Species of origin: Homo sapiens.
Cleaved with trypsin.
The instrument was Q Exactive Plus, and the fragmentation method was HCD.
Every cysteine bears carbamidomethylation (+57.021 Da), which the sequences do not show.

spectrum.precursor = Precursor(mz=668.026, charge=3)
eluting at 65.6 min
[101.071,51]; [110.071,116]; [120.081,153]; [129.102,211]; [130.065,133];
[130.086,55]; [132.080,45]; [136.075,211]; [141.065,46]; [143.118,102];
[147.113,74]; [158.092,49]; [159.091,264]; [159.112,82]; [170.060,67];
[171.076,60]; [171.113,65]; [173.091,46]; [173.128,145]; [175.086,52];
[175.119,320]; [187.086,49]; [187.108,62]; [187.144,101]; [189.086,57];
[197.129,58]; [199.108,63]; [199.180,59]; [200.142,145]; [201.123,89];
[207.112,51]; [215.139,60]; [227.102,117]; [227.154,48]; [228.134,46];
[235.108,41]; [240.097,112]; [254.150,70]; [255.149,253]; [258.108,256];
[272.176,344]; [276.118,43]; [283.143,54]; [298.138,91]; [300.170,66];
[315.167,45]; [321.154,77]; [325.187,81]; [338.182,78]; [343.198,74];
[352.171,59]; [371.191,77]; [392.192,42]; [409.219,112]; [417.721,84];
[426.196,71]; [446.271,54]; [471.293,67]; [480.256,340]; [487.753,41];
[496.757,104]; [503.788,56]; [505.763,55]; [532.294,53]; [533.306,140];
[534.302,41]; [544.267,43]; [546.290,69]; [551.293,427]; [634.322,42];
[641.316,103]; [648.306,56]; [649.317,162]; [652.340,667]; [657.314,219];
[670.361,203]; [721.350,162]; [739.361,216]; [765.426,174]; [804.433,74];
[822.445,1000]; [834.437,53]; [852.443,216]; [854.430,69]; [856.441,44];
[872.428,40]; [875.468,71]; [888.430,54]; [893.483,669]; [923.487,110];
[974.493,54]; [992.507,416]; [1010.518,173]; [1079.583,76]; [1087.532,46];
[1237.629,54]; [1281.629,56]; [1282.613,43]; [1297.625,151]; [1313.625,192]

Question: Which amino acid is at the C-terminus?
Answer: Arginine (R)

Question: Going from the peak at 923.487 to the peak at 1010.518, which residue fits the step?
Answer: The two peaks differ by 87.031; this matches serine (S), residue mass 87.032.

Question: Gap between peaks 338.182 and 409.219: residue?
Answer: They sit 71.037 apart, and that matches alanine (A) (residue mass 71.037).

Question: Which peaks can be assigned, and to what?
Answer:
136.075  immonium Y
143.118  VA-28 internal
158.092  y1-17
159.112  SV-28 internal
171.076  ST-18 internal
171.113  VA internal
173.091  TA internal
173.128  SI-28 internal
175.119  y1
187.108  SV internal
187.144  LT-28 internal
189.086  ST internal
197.129  LT-18 internal
200.142  b2
201.123  SI internal
207.112  AY-28 internal
215.139  LT internal
228.134  VAG internal
235.108  AY internal
315.167  SVAG internal
321.154  y2-17
338.182  y2
343.198  AGLT internal
392.192  y3-17
409.219  y3
417.721  b8-18^2
480.256  y4
496.757  b10-18^2
505.763  b10^2
546.290  b11-18^2
634.322  b6-18
721.350  b7-18
739.361  b7
765.426  y7
804.433  y8-18
822.445  y8
834.437  b8-18
852.443  b8
875.468  y9-18
893.483  y9
923.487  b9
992.507  b10-18
1010.518  b10
1079.583  y11
1237.629  b13

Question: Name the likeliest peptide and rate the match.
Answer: KAYSTTSIASVAGLTAAAYR
Estimated probability: 99%

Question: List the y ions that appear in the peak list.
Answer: y1, y2, y3, y4, y7, y8, y9 and y11.